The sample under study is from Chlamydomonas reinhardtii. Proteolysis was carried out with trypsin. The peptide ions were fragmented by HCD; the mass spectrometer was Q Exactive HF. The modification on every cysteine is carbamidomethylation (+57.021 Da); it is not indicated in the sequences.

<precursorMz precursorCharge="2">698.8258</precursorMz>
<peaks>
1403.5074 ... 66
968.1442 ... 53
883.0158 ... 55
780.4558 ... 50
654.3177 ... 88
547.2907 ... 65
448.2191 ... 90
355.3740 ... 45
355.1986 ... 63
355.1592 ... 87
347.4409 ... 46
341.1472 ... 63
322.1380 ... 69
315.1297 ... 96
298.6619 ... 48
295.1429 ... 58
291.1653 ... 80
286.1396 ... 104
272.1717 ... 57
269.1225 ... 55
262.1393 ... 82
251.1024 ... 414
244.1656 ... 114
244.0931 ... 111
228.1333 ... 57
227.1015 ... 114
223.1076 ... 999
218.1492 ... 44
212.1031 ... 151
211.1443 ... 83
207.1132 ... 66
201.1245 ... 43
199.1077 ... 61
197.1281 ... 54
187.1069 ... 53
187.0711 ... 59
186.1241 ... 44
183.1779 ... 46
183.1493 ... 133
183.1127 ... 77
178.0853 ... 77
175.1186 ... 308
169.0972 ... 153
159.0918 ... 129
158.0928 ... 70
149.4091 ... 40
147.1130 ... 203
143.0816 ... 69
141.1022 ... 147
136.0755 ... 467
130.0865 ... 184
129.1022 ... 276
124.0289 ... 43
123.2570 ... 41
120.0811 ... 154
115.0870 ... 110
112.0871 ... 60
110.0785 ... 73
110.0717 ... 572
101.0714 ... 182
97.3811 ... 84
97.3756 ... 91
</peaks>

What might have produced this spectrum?
SYAAGDAVDVWDK (0.99)

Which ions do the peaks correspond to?
129.10 y1-H2O | 130.09 y1-NH3 | 136.08 immonium Y | 147.11 y1 | 159.09 immonium W | 223.11 a2 | 244.09 AGD internal | 251.10 b2 | 262.14 y2 | 286.14 DAV internal | 315.13 AAGD internal | 322.14 b3 | 448.22 y3 | 547.29 y4

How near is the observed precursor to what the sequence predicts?
Referenced to the computed m/z of 698.8226, the error is +4.6 ppm.

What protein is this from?
Uncharacterized protein (CHLRE_09g392867v5, A0A2K3DCH9), residues 2683 to 2695; the same sequence is also encoded elsewhere (other genes: 1).

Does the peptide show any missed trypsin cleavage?
The peptide contains none.